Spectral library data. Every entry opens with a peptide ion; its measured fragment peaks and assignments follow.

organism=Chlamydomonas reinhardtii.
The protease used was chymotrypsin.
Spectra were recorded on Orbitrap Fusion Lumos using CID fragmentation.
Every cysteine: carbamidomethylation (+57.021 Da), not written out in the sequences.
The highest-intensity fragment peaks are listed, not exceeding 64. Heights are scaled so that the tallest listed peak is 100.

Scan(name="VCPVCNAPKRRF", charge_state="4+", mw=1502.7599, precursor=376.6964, mz=[201.123,232.111,243.080,260.106,278.694,286.139,352.220,364.224,369.899,370.892,406.557,415.561,443.273,444.761,449.795,450.759,456.227,456.790,464.272,468.904,473.253,478.288,482.818,497.787,507.322,507.787,512.780,524.777], intensity=[1,2,5,13,1,3,1,2,9,1,10,100,2,5,2,2,1,1,9,7,4,1,1,3,1,6,2,3], assignment=["","a2","","b2","","","y5^2+","","","","","y10^3+","","y7^2+","","","b4","","","y11^3+","","y3","","","","","","y8^2+"])
Confidence: near certain